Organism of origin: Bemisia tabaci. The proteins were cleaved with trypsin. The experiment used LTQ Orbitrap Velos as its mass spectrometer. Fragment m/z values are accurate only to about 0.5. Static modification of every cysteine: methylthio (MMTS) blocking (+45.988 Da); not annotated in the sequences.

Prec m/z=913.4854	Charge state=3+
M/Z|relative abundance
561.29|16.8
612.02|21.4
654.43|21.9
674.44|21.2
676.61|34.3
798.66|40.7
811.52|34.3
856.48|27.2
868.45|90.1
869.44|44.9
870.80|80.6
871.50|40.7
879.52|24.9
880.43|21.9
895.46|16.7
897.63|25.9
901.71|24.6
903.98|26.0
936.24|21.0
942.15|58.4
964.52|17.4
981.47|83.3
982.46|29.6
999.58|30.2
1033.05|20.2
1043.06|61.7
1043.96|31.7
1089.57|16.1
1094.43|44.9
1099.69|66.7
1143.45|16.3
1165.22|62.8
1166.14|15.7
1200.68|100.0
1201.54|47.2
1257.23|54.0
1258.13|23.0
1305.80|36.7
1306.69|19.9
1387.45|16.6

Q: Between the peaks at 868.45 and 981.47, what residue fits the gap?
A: The step is 113.02; leucine or isoleucine (L/I) has residue mass 113.08 and matches it.

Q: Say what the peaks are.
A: {"y5": 561.29, "y11++": 612.02, "b6": 654.43, "y6": 674.44, "y12++": 676.61, "y14++": 798.66, "y7": 811.52, "b8": 856.48, "y8": 868.45, "y8 isotope": 869.44, "b16++": 879.52, "y16-H2O++": 897.63, "b17++": 936.24, "y17++": 942.15, "b18++ or y9-NH3": 964.52, "y9": 981.47, "y9 isotope": 982.46, "y18++": 999.58, "b19++": 1033.05, "y19++": 1043.06, "b20++": 1089.57, "y10": 1094.43, "y20++": 1099.69, "b11": 1143.45, "y21++": 1165.22, "y22++": 1200.68, "y23++": 1257.23, "y24++": 1305.80, "b13": 1387.45}

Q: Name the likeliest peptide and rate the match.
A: KPIAMLSDATDEDEKILGHLLTTAR - 99%

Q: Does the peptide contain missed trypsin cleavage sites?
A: 1 left uncut: after K15.